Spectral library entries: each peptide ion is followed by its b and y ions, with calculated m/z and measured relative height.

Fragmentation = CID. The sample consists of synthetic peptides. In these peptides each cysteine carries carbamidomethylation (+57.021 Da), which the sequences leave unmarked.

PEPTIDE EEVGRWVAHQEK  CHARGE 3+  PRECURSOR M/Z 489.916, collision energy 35
356.1928 20 y6++
404.2140 40 y3
541.2729 40 y4
555.7938 60 y9++
605.3280 100 y10++
612.3100 80 y5
661.3178 40 b11++

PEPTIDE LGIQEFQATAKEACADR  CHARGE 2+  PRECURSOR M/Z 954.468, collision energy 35
284.1969 2 b3
361.1830 5 y3
412.2554 5 b4
521.2137 18 y4
541.2980 10 b5
546.7587 1 y10++
592.2508 50 y5
594.3246 5 b11++
610.7880 2 y11++
658.8459 1 b12++
684.3223 12 y12++
688.3665 12 b6
694.3644 2 b13++
721.2933 67 y6
748.8436 17 y13++
774.3798 4 b14++
809.8983 2 b15++
812.8729 37 y14++
816.4250 12 b7
849.3883 56 y7
867.4118 2 b16++
869.4149 39 y15++
887.4622 13 b8
897.9256 26 y16++
920.4254 58 y8
988.5098 5 b9
1021.4731 88 y9
1059.5470 8 b10
1092.5103 100 y10
1187.6418 7 b11
1220.5688 63 y11
1316.6844 21 b12
1367.6372 60 y12
1387.7216 12 b13
1496.6798 26 y13
1547.7522 4 b14
1618.7894 2 b15
1624.7384 4 y14
1733.8163 29 b16

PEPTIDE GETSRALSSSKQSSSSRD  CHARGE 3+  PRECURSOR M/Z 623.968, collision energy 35
290.1459 3 y2
319.6407 1 y6++
375.1510 21 b4
377.1779 7 y3
383.6699 4 y7++
445.2223 1 b9++
447.7174 10 y8++
464.2100 17 y4
488.7383 2 b10++
491.2334 8 y9++
531.2521 8 b5
534.7495 12 y10++
551.2420 31 y5
552.7858 6 b11++
578.2654 9 y11++
602.2892 18 b6
616.8151 19 b12++
634.8075 2 y12++
638.2740 100 y6
660.3311 6 b13++
670.3260 3 y13++
703.8472 4 b14++
715.3734 28 b7
747.3632 1 b15++
748.3766 16 y14++
766.3326 91 y7
790.8792 3 b16++
791.8926 2 y15++
802.4053 17 b8
842.4164 17 y16++
868.9297 1 b17++
889.4374 20 b9
894.4276 6 y8
906.9377 1 y17++
976.4694 39 b10
981.4596 2 y9
1068.4916 2 y10
1104.5643 31 b11
1155.5237 1 y11

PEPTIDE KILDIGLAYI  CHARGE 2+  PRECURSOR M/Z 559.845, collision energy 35
242.1863 2 b2
295.1652 30 y2
355.2704 12 b3
366.2024 16 y3
377.2471 3 b7++
412.7657 10 b8++
470.2973 14 b4
479.2864 7 y4
494.2973 100 b9++
536.3079 39 y5
583.3813 34 b5
640.4028 2 b6
649.3920 12 y6
753.4869 33 b7
764.4189 14 y7
824.5240 58 b8
877.5029 4 y8
987.5873 50 b9
990.5870 2 y9

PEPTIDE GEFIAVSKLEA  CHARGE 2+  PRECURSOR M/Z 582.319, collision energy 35
219.0975 4 y2
332.1816 3 y3
334.1397 4 b3
415.7527 1 y8++
416.7318 5 b8++
447.2238 7 b4
460.2766 10 y4
473.2738 6 b9++
489.2870 4 y9++
518.2609 16 b5
537.7951 100 b10++
547.3086 20 y5
553.8082 25 y10++
617.3293 12 b6
646.3770 14 y6
704.3614 9 b7
717.4141 16 y7
830.4982 5 y8
832.4564 9 b8
945.5404 27 b9
977.5666 2 y9
1074.5830 4 b10

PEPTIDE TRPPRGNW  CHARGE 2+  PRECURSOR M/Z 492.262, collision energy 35
205.0972 3 y1
258.1561 29 b2
304.6850 9 b5++
319.1401 3 y2
355.2088 1 b3
363.6877 17 y6++
376.1616 4 y3
390.2172 42 b7++
441.7383 7 y7++
532.2626 1 y4
608.3627 1 b5
629.3154 3 y5
726.3682 100 y6

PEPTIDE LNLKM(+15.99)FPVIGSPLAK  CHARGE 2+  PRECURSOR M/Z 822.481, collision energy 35
341.2183 10 b3
428.2867 26 y4
469.3133 8 b4
515.3188 8 y5
536.8148 5 b9++
572.3402 51 y6
608.8416 3 b11++
616.3487 21 b5
652.3758 31 y12++
657.3679 5 b12++
685.4243 26 y7
708.9178 44 y13++
713.9100 3 b13++
749.4285 5 b14++
763.4171 33 b6
765.9393 10 y14++
784.4927 10 y8
860.4698 3 b7
881.5455 100 y9
959.5383 13 b8
1028.6139 62 y10
1072.6223 33 b9
1129.6438 8 b10
1175.6493 69 y11
1216.6759 13 b11
1303.7443 10 y12
1416.8284 3 y13
1426.8126 5 b13
1497.8497 5 b14